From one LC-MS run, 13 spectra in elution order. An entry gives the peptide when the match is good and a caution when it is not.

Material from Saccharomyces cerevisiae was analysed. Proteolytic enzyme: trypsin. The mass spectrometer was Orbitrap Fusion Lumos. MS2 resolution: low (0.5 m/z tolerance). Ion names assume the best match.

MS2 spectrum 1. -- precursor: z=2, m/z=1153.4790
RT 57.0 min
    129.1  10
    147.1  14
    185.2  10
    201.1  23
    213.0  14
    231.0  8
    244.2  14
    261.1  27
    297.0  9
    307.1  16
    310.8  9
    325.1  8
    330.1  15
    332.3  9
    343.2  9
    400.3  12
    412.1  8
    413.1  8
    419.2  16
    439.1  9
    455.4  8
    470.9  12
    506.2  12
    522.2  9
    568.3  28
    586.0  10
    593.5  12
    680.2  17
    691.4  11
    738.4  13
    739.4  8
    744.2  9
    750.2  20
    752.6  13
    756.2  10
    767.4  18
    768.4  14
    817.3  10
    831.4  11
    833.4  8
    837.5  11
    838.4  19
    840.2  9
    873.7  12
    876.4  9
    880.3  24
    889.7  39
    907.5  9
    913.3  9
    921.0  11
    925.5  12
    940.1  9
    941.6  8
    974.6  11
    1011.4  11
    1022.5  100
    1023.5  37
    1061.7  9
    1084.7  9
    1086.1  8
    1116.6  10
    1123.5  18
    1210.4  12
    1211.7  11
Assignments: 147.1 [y1+ +K] | 261.1 [y2+ +N] | 332.3 [y3+ +A] | 419.2 [y4+ +S] | 506.2 [y5+ +S] | 680.2 [y7+ +SS] | 767.4 [y8+ +S] | 838.4 [y9+ +A] | 925.5 [y10+ +S] | 1022.5 [y11+ +P] | 1123.5 [y12+ +T] | 1210.4 [y13+ +S] | 201.1 [b2+ +AE] | 330.1 [b3+ +E] | 129.1 [y1-H2O+] | 889.7 [y19-H2O++] | 940.1 [y20-H3PO4++] | 1023.5 [y11+ isotope]
Likeliest peptide: AEET[+79.9663]PASSNESTPSASSSSSANK (more likely than not, 65%); alternatively AEETPASS[+79.9663]NESTPSASSSSSANK (less likely, 15%); alternatively AEETPAS[+79.9663]SNESTPSASSSSSANK (less likely, 15%)
The doubt is over which residue is modified.

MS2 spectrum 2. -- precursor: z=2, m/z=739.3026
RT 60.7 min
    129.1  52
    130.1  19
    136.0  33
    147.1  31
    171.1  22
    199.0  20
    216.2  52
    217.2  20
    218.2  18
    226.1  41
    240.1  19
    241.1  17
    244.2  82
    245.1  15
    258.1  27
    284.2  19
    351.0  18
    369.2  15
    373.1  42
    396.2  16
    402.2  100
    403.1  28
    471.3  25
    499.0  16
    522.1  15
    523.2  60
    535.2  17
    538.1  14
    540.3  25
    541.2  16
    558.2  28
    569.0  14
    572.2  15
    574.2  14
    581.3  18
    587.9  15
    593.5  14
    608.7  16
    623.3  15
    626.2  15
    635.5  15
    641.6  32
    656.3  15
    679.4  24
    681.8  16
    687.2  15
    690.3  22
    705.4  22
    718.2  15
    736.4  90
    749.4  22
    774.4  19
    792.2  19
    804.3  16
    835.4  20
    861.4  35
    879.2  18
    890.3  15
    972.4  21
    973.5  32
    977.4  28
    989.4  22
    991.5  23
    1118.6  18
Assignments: 147.1 [y1+ +K] | 218.2 [y2+ +A] | 402.2 [y4+ +PS] | 656.3 [y6+ +SS[+79.9663]] | 890.3 [y8+ +SF] | 977.4 [y9+ +S] | 244.2 [b2+ +NE] | 373.1 [b3+ +E] | 129.1 [y1-H2O+] | 471.3 [y5-H3PO4+] | 558.2 [y6-H3PO4+] | 705.4 [y7-H3PO4+] | 569.0 [y11-H3PO4++] | 226.1 [b2-H2O+] | 804.3 [b7-H2O+] | 216.2 [a2+] | 690.3 [precursor-H3PO4++] | 403.1 [y4+ isotope]
Likeliest peptide: NEEQSSFSS[+79.9663]PSAK (highly likely, 85%); alternatively NEEQSSFS[+79.9663]SPSAK (less likely, 10%)
The doubt is over which residue is modified.
Mods: phosphorylation on S9
Bond coverage: 8 of 12
Residues the ladder does not order: N1-E2, S6-F7, S8-S9, P10-S11

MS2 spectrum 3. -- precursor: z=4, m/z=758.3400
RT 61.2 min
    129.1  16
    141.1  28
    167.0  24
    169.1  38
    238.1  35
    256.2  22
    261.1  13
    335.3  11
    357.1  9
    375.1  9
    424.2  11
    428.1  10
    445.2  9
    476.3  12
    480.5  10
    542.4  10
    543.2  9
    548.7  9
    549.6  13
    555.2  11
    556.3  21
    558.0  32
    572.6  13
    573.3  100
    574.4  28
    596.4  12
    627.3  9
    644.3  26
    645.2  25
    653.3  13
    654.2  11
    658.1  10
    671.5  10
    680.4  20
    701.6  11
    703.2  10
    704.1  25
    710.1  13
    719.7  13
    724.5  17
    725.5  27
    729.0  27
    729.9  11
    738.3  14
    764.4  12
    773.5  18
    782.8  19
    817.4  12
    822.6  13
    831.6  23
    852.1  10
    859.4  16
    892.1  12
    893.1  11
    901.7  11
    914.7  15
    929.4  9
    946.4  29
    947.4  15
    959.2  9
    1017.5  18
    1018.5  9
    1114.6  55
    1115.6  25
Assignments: 261.1 [y2+ +NK] | 375.1 [y3+ +N] | 476.3 [y4+ +T] | 573.3 [y5+ +P] | 644.3 [y6+ +A] | 859.4 [y8+ +TN] | 946.4 [y9+ +S] | 1017.5 [y10+ +A] | 1114.6 [y11+ +P] | 558.0 [y11++] | 653.3 [b11++] | 831.6 [b15++] | 959.2 [b18++ +PSA] | 129.1 [y1-H2O+] | 556.3 [y5-NH3+] | 627.3 [y6-NH3+] | 169.1 [b2-NH3+] | 256.2 [b5-H3PO4++] | 574.4 [y5+ isotope] | 947.4 [y9+ isotope] | 1018.5 [y10+ isotope] | 1115.6 [y11+ isotope]
Likeliest peptide: ANKKS[+79.9663]SETS[+79.9663]PDSTPAPSAPASTNAPTNNK (less likely, 15%); alternatively ANKKSSETS[+79.9663]PDST[+79.9663]PAPSAPASTNAPTNNK (less likely, 10%); alternatively ANKKSS[+79.9663]ETS[+79.9663]PDSTPAPSAPASTNAPTNNK (less likely, 10%); alternatively ANKKSSETS[+79.9663]PDSTPAPS[+79.9663]APASTNAPTNNK (less likely, 5%); alternatively anything else (about even, 60%)
The doubt is over which residue is modified.

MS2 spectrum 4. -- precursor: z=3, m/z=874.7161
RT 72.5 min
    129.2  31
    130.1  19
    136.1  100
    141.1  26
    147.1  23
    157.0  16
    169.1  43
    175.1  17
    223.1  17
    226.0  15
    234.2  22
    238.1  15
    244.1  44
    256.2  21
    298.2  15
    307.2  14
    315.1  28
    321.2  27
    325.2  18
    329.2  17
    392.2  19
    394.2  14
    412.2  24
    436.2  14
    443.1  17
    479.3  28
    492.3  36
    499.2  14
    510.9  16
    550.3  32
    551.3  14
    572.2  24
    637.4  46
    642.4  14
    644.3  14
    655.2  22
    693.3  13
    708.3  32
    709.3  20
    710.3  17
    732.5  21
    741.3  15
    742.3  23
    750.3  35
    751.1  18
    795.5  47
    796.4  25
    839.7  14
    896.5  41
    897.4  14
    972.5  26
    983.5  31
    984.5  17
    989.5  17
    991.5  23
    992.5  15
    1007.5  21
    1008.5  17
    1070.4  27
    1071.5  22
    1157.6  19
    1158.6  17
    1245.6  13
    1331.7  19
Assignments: 147.1 [y1+ +K] | 234.2 [y2+ +S] | 321.2 [y3+ +S] | 392.2 [y4+ +A] | 479.3 [y5+ +S] | 550.3 [y6+ +A] | 637.4 [y7+ +S] | 708.3 [y8+ +A] | 795.5 [y9+ +S] | 896.5 [y10+ +T] | 983.5 [y11+ +S] | 492.3 [y11++] | 1070.4 [y12+ +S] | 1157.6 [y13+ +S] | 1331.7 [y15+ +SS] | 750.3 [y17++ +PA] | 244.1 [b2+ +NE] | 315.1 [b3+ +A] | 443.1 [b4+ +Q] | 572.2 [b5+ +E] | 129.2 [y1-H2O+] | 1245.6 [y26-H2O++] | 226.0 [b2-H2O+] | 298.2 [b3-NH3+] | 551.3 [y6+ isotope] | 796.4 [y9+ isotope] | 897.4 [y10+ isotope] | 984.5 [y11+ isotope] | 1071.5 [y12+ isotope] | 1158.6 [y13+ isotope]
Likeliest peptide: NEAQESS[+79.9663]PSLPASSSSSTSASASASSK (more likely than not, 65%); alternatively NEAQESSPS[+79.9663]LPASSSSSTSASASASSK (less likely, 20%); alternatively NEAQES[+79.9663]SPSLPASSSSSTSASASASSK (less likely, 10%)
The doubt is over which residue is modified.

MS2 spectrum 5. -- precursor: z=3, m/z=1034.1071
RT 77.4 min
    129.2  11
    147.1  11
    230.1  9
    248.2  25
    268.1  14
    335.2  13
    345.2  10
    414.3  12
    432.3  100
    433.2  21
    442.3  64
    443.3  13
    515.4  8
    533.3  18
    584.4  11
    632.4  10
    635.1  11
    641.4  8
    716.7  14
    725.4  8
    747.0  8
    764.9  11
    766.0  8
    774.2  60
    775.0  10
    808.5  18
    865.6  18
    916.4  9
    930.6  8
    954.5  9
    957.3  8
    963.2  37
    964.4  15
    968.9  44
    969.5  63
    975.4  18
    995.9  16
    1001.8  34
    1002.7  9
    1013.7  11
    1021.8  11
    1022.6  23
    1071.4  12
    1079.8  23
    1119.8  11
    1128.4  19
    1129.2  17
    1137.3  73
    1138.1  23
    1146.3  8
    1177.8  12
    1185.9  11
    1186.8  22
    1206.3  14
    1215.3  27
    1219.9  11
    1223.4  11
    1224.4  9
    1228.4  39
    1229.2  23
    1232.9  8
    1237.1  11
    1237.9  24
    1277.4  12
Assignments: 147.1 [y1+ +K] | 248.2 [y2+ +T] | 335.2 [y3+ +S] | 432.3 [y4+ +P] | 533.3 [y5+ +T] | 632.4 [y6+ +V] | 442.3 [b4+] | 641.4 [b6+ +AQ] | 584.4 [b10++] | 635.1 [b11++ +T] | 716.7 [b12++ +Y] | 774.2 [b13++ +D] | 1177.8 [b19++] | 230.1 [y2-H2O+] | 515.4 [y5-H2O+] | 764.9 [b13-H2O++] | 808.5 [b14-H3PO4++] | 1013.7 [b17-H3PO4++] | 1128.4 [b19-H3PO4++] | 414.3 [y4-H2O+ or a4+] | 865.6 [b15-H3PO4++ or b8-NH3+] | 1001.8 [precursor-H3PO4+++] | 433.2 [y4+ isotope] | 443.3 [b4+ isotope]
Likeliest peptide: RVADAQIQRETYDS[+79.9663]NES[+79.9663]DDDVTPSTK (highly likely, 85%); alternatively RVADAQIQRET[+79.9663]YDSNES[+79.9663]DDDVTPSTK (less likely, 5%)
The doubt is over which residue is modified.
Mods: phosphorylation on S14 and phosphorylation on S17
Bond coverage: 13 of 25
Residues the ladder does not order: R1-D4, A5-Q6, I7-E10, S14-D19

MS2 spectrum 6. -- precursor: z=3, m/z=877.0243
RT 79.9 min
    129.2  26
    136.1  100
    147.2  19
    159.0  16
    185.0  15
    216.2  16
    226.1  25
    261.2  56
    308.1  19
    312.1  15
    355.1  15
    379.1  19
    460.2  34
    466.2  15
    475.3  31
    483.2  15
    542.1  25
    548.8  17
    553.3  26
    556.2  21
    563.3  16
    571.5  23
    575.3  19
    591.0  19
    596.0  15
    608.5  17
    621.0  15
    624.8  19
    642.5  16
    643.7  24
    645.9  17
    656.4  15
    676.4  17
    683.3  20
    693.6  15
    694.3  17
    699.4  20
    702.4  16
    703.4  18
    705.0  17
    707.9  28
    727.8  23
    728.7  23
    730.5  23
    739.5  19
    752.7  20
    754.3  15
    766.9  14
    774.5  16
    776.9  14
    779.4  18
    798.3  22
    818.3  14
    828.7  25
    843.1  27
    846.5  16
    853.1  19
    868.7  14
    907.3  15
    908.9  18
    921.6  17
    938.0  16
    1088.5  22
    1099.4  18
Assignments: 147.2 [y1+ +K] | 261.2 [y2+ +N] | 475.3 [y4+ +DV] | 702.4 [y6+ +NI] | 1099.4 [y9+ +S[+79.9663]DD] | 159.0 [b2+ +AS] | 379.1 [b4+ +YG] | 466.2 [b5+ +S] | 694.3 [b8+ +GGN] | 129.2 [y1-H2O+] | 1088.5 [y10-H3PO4+] | 676.4 [b8-H2O+] | 136.1 [imm(Y)]
Likeliest peptide: ASYGSGGNSQNQEYSS[+79.9663]DDNIDVNK (more likely than not, 70%); alternatively ASYGSGGNSQNQEYS[+79.9663]SDDNIDVNK (less likely, 20%)
The doubt is over which residue is modified.

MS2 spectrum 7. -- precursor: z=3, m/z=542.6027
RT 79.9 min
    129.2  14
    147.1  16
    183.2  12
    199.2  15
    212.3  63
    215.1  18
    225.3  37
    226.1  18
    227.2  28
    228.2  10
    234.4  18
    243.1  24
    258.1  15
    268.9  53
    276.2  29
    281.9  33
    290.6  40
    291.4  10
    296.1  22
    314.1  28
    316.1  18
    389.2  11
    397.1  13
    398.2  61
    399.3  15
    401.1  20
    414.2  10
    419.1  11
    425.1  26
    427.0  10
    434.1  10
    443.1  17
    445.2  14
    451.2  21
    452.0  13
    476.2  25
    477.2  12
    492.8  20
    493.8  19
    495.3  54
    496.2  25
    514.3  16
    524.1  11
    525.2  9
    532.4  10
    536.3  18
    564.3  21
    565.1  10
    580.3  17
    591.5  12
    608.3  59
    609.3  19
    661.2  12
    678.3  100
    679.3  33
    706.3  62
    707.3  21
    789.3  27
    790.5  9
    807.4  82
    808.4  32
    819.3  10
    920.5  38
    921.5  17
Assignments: 147.1 [y1+ +K] | 276.2 [y2+ +E] | 389.2 [y3+ +I] | 476.2 [y4+ +S] | 296.1 [y5++ +D] | 678.3 [y6+ +S] | 807.4 [y7+ +E] | 920.5 [y8+ +L] | 706.3 [b6+] | 258.1 [y2-H2O+] | 398.2 [b4-H3PO4+] | 495.3 [b5-H3PO4+] | 608.3 [b6-H3PO4+] | 399.3 [b4-H3PO4+ isotope] | 609.3 [b6-H3PO4+ isotope] | 679.3 [y6+ isotope] | 707.3 [b6+ isotope] | 808.4 [y7+ isotope] | 921.5 [y8+ isotope]
Likeliest peptide: RATS[+79.9663]PLLESDSIEK (more likely than not, 75%); alternatively RAT[+79.9663]SPLLESDSIEK (less likely, 25%)
The doubt is over which residue is modified.

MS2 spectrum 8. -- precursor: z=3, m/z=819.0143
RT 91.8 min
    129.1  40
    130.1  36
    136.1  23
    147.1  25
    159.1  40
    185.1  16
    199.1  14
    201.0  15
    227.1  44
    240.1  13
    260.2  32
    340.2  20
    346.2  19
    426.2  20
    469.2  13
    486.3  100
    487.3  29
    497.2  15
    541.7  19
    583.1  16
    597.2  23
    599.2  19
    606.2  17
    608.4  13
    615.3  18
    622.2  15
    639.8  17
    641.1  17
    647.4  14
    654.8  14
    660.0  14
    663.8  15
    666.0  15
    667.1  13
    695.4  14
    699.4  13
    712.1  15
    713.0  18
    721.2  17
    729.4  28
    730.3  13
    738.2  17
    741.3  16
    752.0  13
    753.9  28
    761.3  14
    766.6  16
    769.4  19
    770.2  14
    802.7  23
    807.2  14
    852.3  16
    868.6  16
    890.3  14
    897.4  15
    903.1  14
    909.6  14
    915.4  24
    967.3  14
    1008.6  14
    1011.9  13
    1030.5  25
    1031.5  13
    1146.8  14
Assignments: 147.1 [y1+ +K] | 260.2 [y2+ +L] | 486.3 [y4+ +PE] | 615.3 [y5+ +E] | 729.4 [y6+ +N] | 915.4 [y7+ +W] | 1030.5 [y8+ +D] | 201.0 [b2+ +IS] | 852.3 [b7+] | 129.1 [y1-H2O+] | 897.4 [y7-H2O+] | 426.2 [b4-H3PO4+] | 340.2 [a3+] | 159.1 [imm(W)] | 487.3 [y4+ isotope] | 730.3 [y6+ isotope] | 1031.5 [y8+ isotope]
Likeliest peptide: ISS[+79.9663]RVNDNNDDDDWNEPELK (more likely than not, 75%); alternatively IS[+79.9663]SRVNDNNDDDDWNEPELK (less likely, 20%)
The doubt is over which residue is modified.

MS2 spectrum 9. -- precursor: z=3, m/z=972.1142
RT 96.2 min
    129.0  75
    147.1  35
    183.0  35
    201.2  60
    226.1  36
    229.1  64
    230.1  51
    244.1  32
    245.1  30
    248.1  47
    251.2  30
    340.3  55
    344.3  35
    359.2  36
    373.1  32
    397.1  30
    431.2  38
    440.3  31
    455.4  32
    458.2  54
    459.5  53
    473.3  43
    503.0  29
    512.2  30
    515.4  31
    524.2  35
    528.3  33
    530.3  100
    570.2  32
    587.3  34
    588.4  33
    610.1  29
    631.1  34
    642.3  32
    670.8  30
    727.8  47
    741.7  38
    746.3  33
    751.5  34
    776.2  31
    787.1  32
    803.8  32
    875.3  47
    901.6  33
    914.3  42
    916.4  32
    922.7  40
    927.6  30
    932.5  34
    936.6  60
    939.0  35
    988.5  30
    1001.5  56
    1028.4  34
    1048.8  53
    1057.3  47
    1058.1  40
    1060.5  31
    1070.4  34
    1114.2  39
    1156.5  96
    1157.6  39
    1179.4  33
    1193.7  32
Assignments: 147.1 [y1+ +K] | 248.1 [y2+ +T] | 473.3 [y4+ +PQ] | 530.3 [y5+ +G] | 746.3 [y7+ +SE] | 875.3 [y8+ +E] | 988.5 [y9+ +L] | 1156.5 [y11+ +PA] | 229.1 [b2+ +VE] | 344.3 [b3+ +D] | 431.2 [b4+ +S] | 201.2 [a2+] | 1157.6 [y11+ isotope]
Likeliest peptide: VEDSTEAATEKLSSET[+79.9663]PALESEGPQTK (about even, 40%); alternatively VEDSTEAAT[+79.9663]EKLSSETPALESEGPQTK (less likely, 15%); alternatively VEDSTEAATEKLSS[+79.9663]ETPALESEGPQTK (less likely, 15%); alternatively VEDSTEAATEKLS[+79.9663]SETPALESEGPQTK (less likely, 10%); alternatively anything else (less likely, 20%)
The doubt is over which residue is modified.

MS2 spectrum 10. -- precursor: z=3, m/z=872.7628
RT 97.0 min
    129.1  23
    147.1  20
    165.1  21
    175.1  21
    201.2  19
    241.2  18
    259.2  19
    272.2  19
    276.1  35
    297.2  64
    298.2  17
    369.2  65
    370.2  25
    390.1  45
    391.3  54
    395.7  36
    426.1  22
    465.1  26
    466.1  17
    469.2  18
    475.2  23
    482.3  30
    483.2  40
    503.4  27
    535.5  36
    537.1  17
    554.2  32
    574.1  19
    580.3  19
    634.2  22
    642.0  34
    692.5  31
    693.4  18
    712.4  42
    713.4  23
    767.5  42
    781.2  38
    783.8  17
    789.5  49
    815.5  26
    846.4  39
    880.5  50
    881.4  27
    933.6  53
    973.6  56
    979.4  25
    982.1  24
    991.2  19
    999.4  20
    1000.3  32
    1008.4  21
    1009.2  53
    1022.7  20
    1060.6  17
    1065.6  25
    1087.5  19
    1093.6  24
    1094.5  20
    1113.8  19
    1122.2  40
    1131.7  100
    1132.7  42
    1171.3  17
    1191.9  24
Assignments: 175.1 [y1+ +R] | 272.2 [y2+ +P] | 369.2 [y3+ +P] | 482.3 [y4+ +L] | 692.5 [y6+ +PL] | 789.5 [y7+ +P] | 846.4 [y8+ +G] | 933.6 [y9+ +S] | 1131.7 [y11+ +PT] | 973.6 [y18++] | 1171.3 [y22++] | 781.2 [y22+++] | 276.1 [b2+ +M[+15.9949]Q] | 390.1 [b3+ +N] | 503.4 [b4+ +I] | 574.1 [b5+ +A] | 1122.2 [y22-H3PO4++] | 259.2 [b2-NH3+] | 475.2 [a4+] | 693.4 [y6+ isotope] | 1132.7 [y11+ isotope]
Likeliest peptide: M[+15.9949]QNIAPSRSSEST[+79.9663]PTSGPPLLPPR (less likely, 35%); alternatively M[+15.9949]QNIAPSRS[+79.9663]SESTPTSGPPLLPPR (less likely, 15%); alternatively M[+15.9949]QNIAPSRSSES[+79.9663]TPTSGPPLLPPR (less likely, 15%); alternatively M[+15.9949]QNIAPSRSS[+79.9663]ESTPTSGPPLLPPR (less likely, 15%); alternatively anything else (less likely, 20%)
The doubt is over which residue is modified.

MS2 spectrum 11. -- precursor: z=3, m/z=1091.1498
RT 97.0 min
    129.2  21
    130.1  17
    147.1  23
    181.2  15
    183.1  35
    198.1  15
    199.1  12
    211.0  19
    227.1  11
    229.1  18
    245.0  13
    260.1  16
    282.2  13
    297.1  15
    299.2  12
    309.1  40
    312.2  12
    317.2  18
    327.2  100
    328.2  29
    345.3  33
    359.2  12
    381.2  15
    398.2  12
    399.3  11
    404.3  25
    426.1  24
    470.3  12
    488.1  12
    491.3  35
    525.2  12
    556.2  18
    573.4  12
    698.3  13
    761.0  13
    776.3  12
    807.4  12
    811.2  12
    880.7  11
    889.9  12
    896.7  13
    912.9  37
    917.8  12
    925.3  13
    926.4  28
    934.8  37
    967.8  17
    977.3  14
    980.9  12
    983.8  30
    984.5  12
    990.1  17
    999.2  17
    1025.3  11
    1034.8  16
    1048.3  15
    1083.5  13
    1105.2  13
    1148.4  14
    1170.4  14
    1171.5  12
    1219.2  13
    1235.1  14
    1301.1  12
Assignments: 147.1 [y1+ +K] | 260.1 [y2+ +L] | 317.2 [y3+ +G] | 404.3 [y4+ +S] | 491.3 [y5+ +S] | 983.8 [y18++] | 345.3 [b3+ +ESQ] | 573.4 [b5+ +VE] | 129.2 [y1-H2O+] | 299.2 [y3-H2O+] | 999.2 [y19-H3PO4++] | 1301.1 [y24-H3PO4++] | 327.2 [b3-H2O+] | 426.1 [b4-H2O+] | 556.2 [b5-NH3+] | 934.8 [y17++ or y18-H3PO4++] | 1048.3 [y19++ or y28+++]
Likeliest peptide: ESQVEDMQDDEPLANEQNTS[+79.9663]RGNISSGLK (about even, 60%); alternatively ESQVEDMQDDEPLANEQNT[+79.9663]SRGNISSGLK (less likely, 25%); alternatively anything else (less likely, 15%)
The doubt is over which residue is modified.

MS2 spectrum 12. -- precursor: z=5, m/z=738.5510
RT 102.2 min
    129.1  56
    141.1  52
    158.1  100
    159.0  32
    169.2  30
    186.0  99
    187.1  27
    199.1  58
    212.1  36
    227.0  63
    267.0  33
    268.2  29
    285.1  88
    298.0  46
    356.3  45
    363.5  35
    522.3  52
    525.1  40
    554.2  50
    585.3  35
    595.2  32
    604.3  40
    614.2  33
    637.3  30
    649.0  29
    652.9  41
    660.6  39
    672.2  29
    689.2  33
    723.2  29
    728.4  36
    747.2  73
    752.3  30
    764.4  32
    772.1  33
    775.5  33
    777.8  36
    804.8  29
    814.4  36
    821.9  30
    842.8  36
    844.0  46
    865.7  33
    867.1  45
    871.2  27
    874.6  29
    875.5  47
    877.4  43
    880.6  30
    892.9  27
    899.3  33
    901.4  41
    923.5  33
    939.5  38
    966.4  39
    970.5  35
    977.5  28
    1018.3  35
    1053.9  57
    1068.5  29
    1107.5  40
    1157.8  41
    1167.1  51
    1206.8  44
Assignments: 522.3 [y4+] | 637.3 [y5+ +D] | 901.4 [y7+ +YT] | 1068.5 [y8+ +S[+79.9663]] | 186.0 [b2+ +NA] | 285.1 [b3+ +V] | 874.6 [b26+++] | 1018.3 [b29+++ +S[+79.9663]YT] | 970.5 [y8-H3PO4+] | 1107.5 [y9-H3PO4+] | 764.4 [b16-H3PO4++] | 158.1 [a2+]
Likeliest peptide: NAVSTKPT[+79.9663]PPPAPEASAESGLSSKVHS[+79.9663]YTDLAYR (less likely, 25%); alternatively NAVSTKPTPPPAPEASAESGLS[+79.9663]SKVHS[+79.9663]YTDLAYR (less likely, 20%); alternatively NAVSTKPTPPPAPEASAESGLSS[+79.9663]KVHS[+79.9663]YTDLAYR (less likely, 15%); alternatively NAVSTKPT[+79.9663]PPPAPEASAESGLSSKVHSYT[+79.9663]DLAYR (less likely, 5%); alternatively anything else (less likely, 35%)
The doubt is over which residue is modified.

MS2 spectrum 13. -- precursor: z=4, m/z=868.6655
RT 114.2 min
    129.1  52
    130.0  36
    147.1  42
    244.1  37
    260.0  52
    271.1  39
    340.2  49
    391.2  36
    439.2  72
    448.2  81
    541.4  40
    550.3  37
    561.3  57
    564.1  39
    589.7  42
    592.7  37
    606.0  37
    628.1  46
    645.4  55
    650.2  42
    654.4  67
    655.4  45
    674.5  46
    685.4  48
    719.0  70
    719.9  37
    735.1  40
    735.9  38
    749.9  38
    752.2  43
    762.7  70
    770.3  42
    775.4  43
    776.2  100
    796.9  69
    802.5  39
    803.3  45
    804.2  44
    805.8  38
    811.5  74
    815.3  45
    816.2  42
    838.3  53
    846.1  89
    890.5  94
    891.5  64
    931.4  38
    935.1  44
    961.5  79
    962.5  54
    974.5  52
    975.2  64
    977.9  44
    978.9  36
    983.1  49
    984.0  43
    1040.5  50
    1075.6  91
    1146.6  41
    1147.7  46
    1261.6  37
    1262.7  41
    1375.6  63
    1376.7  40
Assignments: 147.1 [y1+ +K] | 260.0 [y2+ +L] | 391.2 [y3+ +M] | 448.2 [y4+ +G] | 561.3 [y5+ +L] | 674.5 [y6+ +L] | 803.3 [y7+ +E] | 890.5 [y8+ +S] | 961.5 [y9+ +A] | 1075.6 [y10+ +N] | 1146.6 [y11+ +A] | 1261.6 [y12+ +D] | 1375.6 [y13+ +N] | 1147.7 [y22++] | 271.1 [b2+ +RN] | 752.2 [b6+] | 719.0 [b12++] | 811.5 [b14++ +NA] | 439.2 [b4-H3PO4+] | 805.8 [b15-H3PO4++] | 129.1 [a1+ or y1-H2O+] | 654.4 [b11++ or b6-H3PO4+] | 891.5 [y8+ isotope] | 962.5 [y9+ isotope] | 1376.7 [y13+ isotope]
Likeliest peptide: RNS[+79.9663]VSKPQNSEENASTSSINDANASELLGMLK (more likely than not, 75%); alternatively RNSVS[+79.9663]KPQNSEENASTSSINDANASELLGMLK (less likely, 10%); alternatively anything else (less likely, 15%)
The doubt is over which residue is modified.